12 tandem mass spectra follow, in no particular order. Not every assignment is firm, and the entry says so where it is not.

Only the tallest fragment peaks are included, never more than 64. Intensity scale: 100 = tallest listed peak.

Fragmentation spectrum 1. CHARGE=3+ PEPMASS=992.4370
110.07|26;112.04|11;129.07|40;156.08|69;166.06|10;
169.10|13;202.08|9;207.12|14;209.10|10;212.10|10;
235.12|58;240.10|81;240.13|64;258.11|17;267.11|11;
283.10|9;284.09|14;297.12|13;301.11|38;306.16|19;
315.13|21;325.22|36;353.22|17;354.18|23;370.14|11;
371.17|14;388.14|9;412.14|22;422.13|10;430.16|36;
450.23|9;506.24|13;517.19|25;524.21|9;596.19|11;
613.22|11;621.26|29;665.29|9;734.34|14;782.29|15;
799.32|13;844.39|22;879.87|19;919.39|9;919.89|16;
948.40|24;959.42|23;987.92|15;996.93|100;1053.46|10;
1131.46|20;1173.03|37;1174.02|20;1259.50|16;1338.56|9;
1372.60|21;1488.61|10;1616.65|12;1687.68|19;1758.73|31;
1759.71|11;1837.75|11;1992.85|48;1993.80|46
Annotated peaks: 156.08 [y1 +H], 371.17 [y3 +SQ], 844.39 [y6 +RWM], 959.42 [y7 +D], 1131.46 [y9 +GD], 1259.50 [y10 +Q], 1372.60 [y11 +I], 1616.65 [y13 +ED], 1687.68 [y14 +A], 1758.73 [y15 +A], 879.87 [y15++], 948.40 [y16++ +H], 1992.85 [y17 +P], 996.93 [y17++], 1053.46 [y18++ +I], 1173.03 [y21++ +PAA], 258.11 [b2 +[+42.0106]-SQ], 315.13 [b3 +G], 430.16 [b4 +D], 517.19 [b5 +S], 799.32 [b8 +NPA], 267.11 [y2-NH3], 621.26 [y10-H2O++], 987.92 [y17-H2O++], 240.10 [b2-H2O], 297.12 [b3-H2O], 412.14 [b4-H2O], 613.22 [b6-H2O], 782.29 [b8-NH3], 169.10 [internal PA], 202.08 [internal SN], 207.12 [internal PH-CO], 209.10 [internal HA], 212.10 [internal NP], 235.12 [internal PH], 240.13 [internal PAA], 301.11 [internal QGD], 306.16 [internal PHA], 353.22 [internal PAAI], 354.18 [internal NPAA], 388.14 [internal QGDS], 506.24 [internal PHAAE], 110.07 [immonium H]
Putative peptide: [+42.0106]-SQGDSNPAAIPHAAEDIQGDDRWMSQH 0.99

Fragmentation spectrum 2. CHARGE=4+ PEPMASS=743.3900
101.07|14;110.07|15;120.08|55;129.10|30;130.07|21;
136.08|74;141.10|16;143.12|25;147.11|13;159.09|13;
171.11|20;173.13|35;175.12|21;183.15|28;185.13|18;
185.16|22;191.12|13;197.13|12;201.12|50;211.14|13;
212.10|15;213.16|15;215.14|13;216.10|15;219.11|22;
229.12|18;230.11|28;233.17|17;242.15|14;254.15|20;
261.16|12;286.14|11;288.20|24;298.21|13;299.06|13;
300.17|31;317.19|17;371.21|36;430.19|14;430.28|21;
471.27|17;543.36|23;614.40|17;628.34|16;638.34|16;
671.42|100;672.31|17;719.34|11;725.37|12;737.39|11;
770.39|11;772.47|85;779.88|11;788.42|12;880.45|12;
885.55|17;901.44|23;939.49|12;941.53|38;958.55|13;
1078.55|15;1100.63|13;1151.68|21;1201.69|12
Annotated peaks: 175.12 [y1 +R], 317.19 [y3 +AA], 430.28 [y4 +L], 543.36 [y5 +I], 614.40 [y6 +A], 671.42 [y7 +G], 772.47 [y8 +T], 885.55 [y9 +L], 1100.63 [y12 +SGA], 1201.69 [y13 +T], 300.17 [y3-NH3], 725.37 [b6-H2O], 719.34 [b12-H2O++], 212.10 [internal TGA-H2O], 216.10 [internal SGA], 230.11 [internal TGA], 242.15 [internal GAL], 298.21 [internal AIL], 430.19 [internal GKED], 471.27 [internal RGKE], 101.07 [immonium Q], 159.09 [immonium W]
Putative peptide: [+42.0106]-SMVQVRGKEDPWNSITSGALTGAILAAR 0.90

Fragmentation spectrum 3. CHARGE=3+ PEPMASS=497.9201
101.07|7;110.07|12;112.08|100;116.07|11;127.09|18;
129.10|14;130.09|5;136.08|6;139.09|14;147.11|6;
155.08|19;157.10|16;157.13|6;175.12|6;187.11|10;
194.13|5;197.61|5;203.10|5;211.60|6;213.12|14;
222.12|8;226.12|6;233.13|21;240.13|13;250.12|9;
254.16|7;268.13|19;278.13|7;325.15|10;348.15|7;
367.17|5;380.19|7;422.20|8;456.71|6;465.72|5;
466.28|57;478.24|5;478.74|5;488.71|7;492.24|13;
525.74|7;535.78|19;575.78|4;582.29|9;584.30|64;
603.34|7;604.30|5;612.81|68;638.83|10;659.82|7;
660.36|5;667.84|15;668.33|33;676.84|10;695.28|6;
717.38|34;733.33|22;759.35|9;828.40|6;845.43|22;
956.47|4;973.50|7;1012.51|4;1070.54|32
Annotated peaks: 116.07 [y1 +P], 213.12 [y2 +P], 466.28 [y4 +PR], 603.34 [y5 +H], 660.36 [y6 +G], 717.38 [y7 +G], 845.43 [y8 +Q], 973.50 [y9 +Q], 1070.54 [y10 +P], 535.78 [y10++], 584.30 [y11++ +P], 612.81 [y12++ +G], 676.84 [y13++ +Q], 268.13 [b2 +[+42.0106]-PQ], 325.15 [b3 +G], 422.20 [b4 +P], 828.40 [y8-NH3], 956.47 [y9-NH3], 478.74 [y9-NH3++], 604.30 [y12-NH3++], 668.33 [y13-NH3++], 250.12 [b2-H2O], 112.08 [a1], 240.13 [a2], 492.24 [precursor-NH3+++], 127.09 [internal GP-CO], 155.08 [internal GP], 226.12 [internal PQ], 254.16 [internal PR], 380.19 [internal QGPP], 101.07 [immonium Q], 110.07 [immonium H]
Putative peptide: [+42.0106]-PQGPPQQGGHPRPP 0.99

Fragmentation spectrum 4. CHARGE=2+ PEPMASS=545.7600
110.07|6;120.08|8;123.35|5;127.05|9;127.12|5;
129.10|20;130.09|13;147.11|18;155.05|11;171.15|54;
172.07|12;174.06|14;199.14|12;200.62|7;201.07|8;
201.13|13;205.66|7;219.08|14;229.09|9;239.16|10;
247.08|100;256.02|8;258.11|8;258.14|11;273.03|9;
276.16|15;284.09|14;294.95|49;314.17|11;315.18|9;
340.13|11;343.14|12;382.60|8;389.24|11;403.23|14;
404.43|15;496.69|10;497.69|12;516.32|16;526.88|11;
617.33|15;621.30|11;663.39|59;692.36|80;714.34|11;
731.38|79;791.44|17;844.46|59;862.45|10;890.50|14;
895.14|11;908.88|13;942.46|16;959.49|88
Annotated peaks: 147.11 [y1 +K], 276.16 [y2 +E], 389.24 [y3 +I], 617.33 [y5 +NN], 731.38 [y6 +N], 844.46 [y7 +L], 959.49 [y8 +D], 247.08 [b2 +MD], 129.10 [y1-H2O], 130.09 [y1-NH3], 258.14 [y2-H2O], 714.34 [y6-NH3], 942.46 [y8-NH3], 219.08 [a2], 229.09 [internal NN], 343.14 [internal NNN]
Putative peptide: MDLNNNIEK 0.90

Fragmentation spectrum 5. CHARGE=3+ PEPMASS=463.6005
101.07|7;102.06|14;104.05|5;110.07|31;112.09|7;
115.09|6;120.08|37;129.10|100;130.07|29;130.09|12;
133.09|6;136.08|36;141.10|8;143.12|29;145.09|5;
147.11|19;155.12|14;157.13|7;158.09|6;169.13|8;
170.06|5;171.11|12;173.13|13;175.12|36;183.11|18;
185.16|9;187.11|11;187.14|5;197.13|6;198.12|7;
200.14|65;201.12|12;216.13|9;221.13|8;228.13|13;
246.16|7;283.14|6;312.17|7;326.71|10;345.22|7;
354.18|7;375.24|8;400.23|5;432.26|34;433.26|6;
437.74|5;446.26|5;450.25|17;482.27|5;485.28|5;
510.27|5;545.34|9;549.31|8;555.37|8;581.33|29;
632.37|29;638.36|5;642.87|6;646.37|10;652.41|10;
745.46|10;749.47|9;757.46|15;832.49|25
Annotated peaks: 175.12 [y1 +R], 246.16 [y2 +A], 345.22 [y3 +V], 432.26 [y4 +S], 545.34 [y5 +I], 632.37 [y6 +S], 745.46 [y7 +I], 832.49 [y8 +S], 581.33 [y12++], 228.13 [b2 +NL], 158.09 [y1-NH3], 200.14 [a2], 112.09 [immonium R-NH3]
Putative peptide: NLGGSKSISISVAR 0.99

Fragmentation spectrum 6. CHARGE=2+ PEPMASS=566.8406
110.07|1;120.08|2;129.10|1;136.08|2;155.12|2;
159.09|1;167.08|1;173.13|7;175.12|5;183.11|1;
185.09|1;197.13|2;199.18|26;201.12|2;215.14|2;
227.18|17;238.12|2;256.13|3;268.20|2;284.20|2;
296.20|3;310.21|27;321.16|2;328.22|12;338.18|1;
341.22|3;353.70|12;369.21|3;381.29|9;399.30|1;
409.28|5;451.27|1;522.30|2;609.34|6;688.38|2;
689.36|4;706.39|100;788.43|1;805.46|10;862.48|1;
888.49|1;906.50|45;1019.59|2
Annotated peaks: 175.12 [y1 +R], 338.18 [y2 +Y], 451.27 [y3 +I], 522.30 [y4 +A], 609.34 [y5 +S], 706.39 [y6 +P], 353.70 [y6++], 805.46 [y7 +V], 906.50 [y8 +T], 1019.59 [y9 +L], 227.18 [b2 +LL], 328.22 [b3 +T], 321.16 [y2-NH3], 688.38 [y6-H2O], 689.36 [y6-NH3], 788.43 [y7-NH3], 888.49 [y8-H2O], 310.21 [b3-H2O], 409.28 [b4-H2O], 199.18 [a2], 167.08 [internal PS-H2O], 173.13 [internal TV-CO], 183.11 [internal TV-H2O], 185.09 [internal PS], 197.13 [internal VP], 201.12 [internal TV], 215.14 [internal LT], 238.12 [internal PSA-H2O], 256.13 [internal PSA], 369.21 [internal PSAI], 136.08 [immonium Y]
Putative peptide: LLTVPSAIYR 0.99

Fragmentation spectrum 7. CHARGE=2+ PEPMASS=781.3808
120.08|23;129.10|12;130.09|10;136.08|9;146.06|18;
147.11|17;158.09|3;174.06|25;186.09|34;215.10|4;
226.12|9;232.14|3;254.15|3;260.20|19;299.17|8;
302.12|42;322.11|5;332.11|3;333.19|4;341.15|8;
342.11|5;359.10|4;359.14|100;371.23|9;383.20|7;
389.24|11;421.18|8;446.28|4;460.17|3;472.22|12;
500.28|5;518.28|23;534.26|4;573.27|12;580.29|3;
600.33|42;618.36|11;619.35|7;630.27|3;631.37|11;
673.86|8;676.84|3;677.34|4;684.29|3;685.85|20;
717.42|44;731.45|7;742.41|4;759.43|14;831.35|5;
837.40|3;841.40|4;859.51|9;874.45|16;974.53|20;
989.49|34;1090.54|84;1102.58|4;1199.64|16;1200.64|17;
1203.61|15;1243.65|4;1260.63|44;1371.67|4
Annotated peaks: 147.11 [y1 +K], 260.20 [y2 +L], 389.24 [y3 +E], 518.28 [y4 +E], 631.37 [y5 +I], 759.43 [y6 +Q], 874.45 [y7 +D], 989.49 [y8 +D], 1090.54 [y9 +T], 1203.61 [y10 +L], 1260.63 [y11 +G], 174.06 [b1 +[+42.0106]-M], 302.12 [b2 +Q], 359.14 [b3 +G], 472.22 [b4 +L], 573.27 [b5 +T], 129.10 [y1-H2O], 130.09 [y1-NH3], 371.23 [y3-H2O], 500.28 [y4-H2O], 742.41 [y6-NH3], 1371.67 [y12-NH3], 685.85 [y12-H2O++], 342.11 [b3-NH3], 146.06 [a1], 158.09 [internal QG-CO], 186.09 [internal QG], 299.17 [internal QGL], 332.11 [internal TDD], 460.17 [internal TDDQ]
Putative peptide: [+42.0106]-MQGLTDDQIEELK 0.99

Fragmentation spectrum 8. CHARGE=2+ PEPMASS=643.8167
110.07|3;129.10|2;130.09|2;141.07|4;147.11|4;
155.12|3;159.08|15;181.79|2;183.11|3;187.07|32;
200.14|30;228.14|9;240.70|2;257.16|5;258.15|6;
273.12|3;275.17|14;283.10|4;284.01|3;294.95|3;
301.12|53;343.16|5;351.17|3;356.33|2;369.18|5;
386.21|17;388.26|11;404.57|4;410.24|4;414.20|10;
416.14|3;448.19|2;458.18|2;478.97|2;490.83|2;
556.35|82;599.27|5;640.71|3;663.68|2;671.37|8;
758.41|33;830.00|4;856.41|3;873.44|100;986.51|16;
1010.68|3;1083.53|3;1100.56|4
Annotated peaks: 147.11 [y1 +K], 275.17 [y2 +Q], 388.26 [y3 +L], 556.35 [y5 +PA], 671.37 [y6 +D], 758.41 [y7 +S], 873.44 [y8 +D], 986.51 [y9 +I], 1100.56 [y10 +N], 187.07 [b2 +GE], 301.12 [b3 +N], 414.20 [b4 +I], 129.10 [y1-H2O], 130.09 [y1-NH3], 257.16 [y2-H2O], 258.15 [y2-NH3], 856.41 [y8-NH3], 1083.53 [y10-NH3], 283.10 [b3-H2O], 159.08 [a2], 273.12 [a3], 386.21 [a4], 200.14 [internal NI-CO], 228.14 [internal NI], 343.16 [internal NID], 410.24 [internal PALQ]
Putative peptide: GENIDSDPALQK 0.99

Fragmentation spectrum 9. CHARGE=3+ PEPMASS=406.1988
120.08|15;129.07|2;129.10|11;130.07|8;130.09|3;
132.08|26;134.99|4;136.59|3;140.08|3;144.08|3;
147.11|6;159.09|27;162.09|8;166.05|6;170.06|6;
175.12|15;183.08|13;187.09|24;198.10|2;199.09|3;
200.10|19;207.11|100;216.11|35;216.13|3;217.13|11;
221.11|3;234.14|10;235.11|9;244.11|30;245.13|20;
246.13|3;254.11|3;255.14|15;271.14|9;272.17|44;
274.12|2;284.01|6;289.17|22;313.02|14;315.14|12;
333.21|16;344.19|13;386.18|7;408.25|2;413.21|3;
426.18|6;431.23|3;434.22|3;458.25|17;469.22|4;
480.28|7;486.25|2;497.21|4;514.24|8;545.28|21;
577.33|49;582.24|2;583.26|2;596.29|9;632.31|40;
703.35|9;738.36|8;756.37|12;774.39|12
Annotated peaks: 175.12 [y1 +R], 272.17 [y2 +P], 136.59 [y2++], 458.25 [y3 +W], 545.28 [y4 +S], 632.31 [y5 +S], 703.35 [y6 +A], 774.39 [y7 +A], 244.11 [b2 +GW], 315.14 [b3 +A], 514.24 [b5 +QA], 255.14 [y2-NH3], 221.11 [y3-NH3++], 756.37 [y7-H2O], 426.18 [b4-NH3], 497.21 [b5-NH3], 216.11 [a2], 486.25 [a5], 271.14 [internal AQA], 386.18 [internal WAQ], 159.09 [immonium W]
Putative peptide: GWAQAASSWPR 0.99

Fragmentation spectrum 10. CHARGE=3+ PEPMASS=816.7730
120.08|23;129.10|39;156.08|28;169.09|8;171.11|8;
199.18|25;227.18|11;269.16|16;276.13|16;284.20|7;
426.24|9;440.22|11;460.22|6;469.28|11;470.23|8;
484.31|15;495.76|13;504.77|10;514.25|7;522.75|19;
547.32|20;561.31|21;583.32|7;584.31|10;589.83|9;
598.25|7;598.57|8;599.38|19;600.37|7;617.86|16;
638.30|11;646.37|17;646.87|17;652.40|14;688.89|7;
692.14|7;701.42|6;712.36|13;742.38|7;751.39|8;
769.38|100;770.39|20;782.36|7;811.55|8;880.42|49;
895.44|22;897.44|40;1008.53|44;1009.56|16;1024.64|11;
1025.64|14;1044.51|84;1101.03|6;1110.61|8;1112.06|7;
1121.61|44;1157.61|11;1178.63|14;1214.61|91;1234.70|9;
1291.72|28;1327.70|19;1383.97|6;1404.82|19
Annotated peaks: 156.08 [y1 +H], 269.16 [y2 +L], 469.28 [y4 +SL], 583.32 [y5 +N], 712.36 [y6 +Q[+0.9840]], 769.38 [y7 +G], 897.44 [y8 +Q], 1044.51 [y9 +F], 522.75 [y9++], 1157.61 [y10 +L], 1214.61 [y11 +G], 1327.70 [y12 +L], 227.18 [b2 +LI], 484.31 [b4 +KE], 652.40 [b6 +PA], 1008.53 [b10], 504.77 [b10++], 1121.61 [b11 +L], 561.31 [b11++], 1234.70 [b12 +L], 617.86 [b12++], 1291.72 [b13 +G], 646.37 [b13++], 1404.82 [b14 +L], 751.39 [y7-H2O], 880.42 [y8-NH3], 440.22 [y8-H2O++], 514.25 [y9-NH3++], 495.76 [b10-H2O++], 199.18 [a2], 171.11 [internal GL], 276.13 [internal FQ], 284.20 [internal GLL], 426.24 [internal KEPA], 120.08 [immonium F], 646.87 [b13++ isotope]
Putative peptide: LIKEPAPDSGLLGLFQGQ[+0.9840]NSLLH 0.60; LIKEPAPDSGLLGLFQGQN[+0.9840]SLLH 0.35
The peaks do not settle the modification site.

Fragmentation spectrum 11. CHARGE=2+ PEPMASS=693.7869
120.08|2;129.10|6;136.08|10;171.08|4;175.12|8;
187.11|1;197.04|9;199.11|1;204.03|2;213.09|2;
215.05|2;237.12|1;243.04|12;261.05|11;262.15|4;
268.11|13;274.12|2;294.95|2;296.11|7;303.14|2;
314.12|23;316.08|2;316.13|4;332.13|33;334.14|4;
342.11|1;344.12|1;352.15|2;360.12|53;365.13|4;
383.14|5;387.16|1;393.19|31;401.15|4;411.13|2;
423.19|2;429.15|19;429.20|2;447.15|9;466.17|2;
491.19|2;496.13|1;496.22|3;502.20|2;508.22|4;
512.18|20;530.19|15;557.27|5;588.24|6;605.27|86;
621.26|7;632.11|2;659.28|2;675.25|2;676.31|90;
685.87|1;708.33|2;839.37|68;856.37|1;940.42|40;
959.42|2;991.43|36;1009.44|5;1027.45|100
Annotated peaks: 175.12 [y1 +R], 262.15 [y2 +S], 393.19 [y3 +M], 508.22 [y4 +D], 605.27 [y5 +P], 676.31 [y6 +A], 839.37 [y7 +Y], 940.42 [y8 +T], 1027.45 [y9 +S], 491.19 [y4-NH3], 588.24 [y5-NH3], 659.28 [y6-NH3], 1009.44 [y9-H2O], 187.11 [internal VS], 213.09 [internal PD], 334.14 [internal STY-H2O], 344.12 [internal PDM], 352.15 [internal STY], 423.19 [internal STYA], 136.08 [immonium Y]
Putative peptide: [+43.0058]-C[+57.0215]GVSTYAPDMSR 0.90

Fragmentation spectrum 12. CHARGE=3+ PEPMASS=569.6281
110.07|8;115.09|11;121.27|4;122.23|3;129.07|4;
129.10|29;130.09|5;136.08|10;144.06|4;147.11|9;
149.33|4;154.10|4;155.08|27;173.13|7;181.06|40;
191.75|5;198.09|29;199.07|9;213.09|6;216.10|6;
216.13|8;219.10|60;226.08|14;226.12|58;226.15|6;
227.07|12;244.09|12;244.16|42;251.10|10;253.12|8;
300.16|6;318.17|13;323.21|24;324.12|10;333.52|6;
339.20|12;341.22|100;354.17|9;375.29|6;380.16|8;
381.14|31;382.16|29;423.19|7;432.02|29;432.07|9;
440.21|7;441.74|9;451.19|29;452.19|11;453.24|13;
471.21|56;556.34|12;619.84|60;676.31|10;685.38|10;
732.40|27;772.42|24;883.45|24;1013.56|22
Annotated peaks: 147.11 [y1 +K], 244.16 [y2 +P], 341.22 [y3 +P], 556.34 [y5 +SK], 685.38 [y6 +E], 772.42 [y7 +S], 1013.56 [y9 +LQ], 619.84 [y11++ +PQ], 732.40 [y14++ +PGA], 244.09 [b2 +QD], 129.10 [y1-H2O], 130.09 [y1-NH3], 226.15 [y2-H2O], 323.21 [y3-H2O], 883.45 [y8-NH3], 441.74 [y8-H2O++], 226.08 [b2-H2O], 227.07 [b2-NH3], 324.12 [b3-NH3], 380.16 [b4-H2O], 381.14 [b4-NH3], 451.19 [b5-H2O], 676.31 [b7-H2O], 216.10 [a2], 129.07 [internal GA], 155.08 [internal PG], 213.09 [internal DP], 216.13 [internal SK], 226.12 [internal PQ], 339.20 [internal PQL]
Putative peptide: QDPGAPQLQSESKPPK 0.99

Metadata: The sample material stems from Homo sapiens. Method used for fragmentation: HCD.